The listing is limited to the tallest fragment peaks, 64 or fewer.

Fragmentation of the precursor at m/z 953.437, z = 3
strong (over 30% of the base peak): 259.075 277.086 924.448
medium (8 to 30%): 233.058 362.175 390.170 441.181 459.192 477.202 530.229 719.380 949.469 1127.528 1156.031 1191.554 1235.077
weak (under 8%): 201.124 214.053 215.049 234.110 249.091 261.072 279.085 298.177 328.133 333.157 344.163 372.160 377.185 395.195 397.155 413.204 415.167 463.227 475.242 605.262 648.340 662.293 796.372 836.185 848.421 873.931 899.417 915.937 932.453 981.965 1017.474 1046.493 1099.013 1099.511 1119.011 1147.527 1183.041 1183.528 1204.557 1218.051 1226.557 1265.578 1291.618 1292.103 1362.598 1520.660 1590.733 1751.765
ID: (fo)-TM(ox)ISAGGYADTRPVESNDTEAGKSSNR
Confidence: highly likely
Modifications: formylation on the N-terminus and oxidation on M2
Chemical formula: C114H184N36O48S
Explained intensity: 84%
Protein match: OmpA-like domain-containing protein (NITMOv2_2507, A0A0K2GD97)
Location: 468-494
Taxon: Nitrospira moscoviensis
Fragment assignments:
int. IS 201.124
a2 249.091
b2-H2O 259.075
b2 277.086
a3 362.175
b3-H2O 372.160
b3 390.170
b4-CH4SO 413.204
b4-H2O 459.192
y4 463.227
y9^2 475.242
b4 477.202
b5-H2O 530.229
b6 605.262
y6 648.340
b7 662.293
y7 719.380
y8 848.421
y16^2 873.931
y17-NH3^2 915.937
y17^2 924.448
y9-NH3 932.453
y9 949.469
y18^2 981.965
y19^2 1017.474
y10-H2O 1046.493
y20^2 1099.013
y20^2 iso1 1099.511
y21-NH3^2 1119.011
y21^2 1127.528
y22-NH3^2 1147.527
y22^2 1156.031
y23-NH3^2 1183.041
y23^2 1191.554
b12-CH4SO 1204.557
y24-NH3^2 1226.557
y24^2 1235.077
y12 1265.578
y25^2 1291.618
y15 1590.733

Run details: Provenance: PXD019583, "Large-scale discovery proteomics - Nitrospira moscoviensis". In terms of species, the sample is from Nitrospira moscoviensis. Conditions of this sample: strain: M-1; genome: NZ_CP011801.1; material: cells; medium: NOB mineral salts medium with nitrite; setting: membrane bioreactor, steady state; extract: membrane protein fraction (DDM solubilised). Protease for the digest: trypsin. MS/MS acquired on Q Exactive.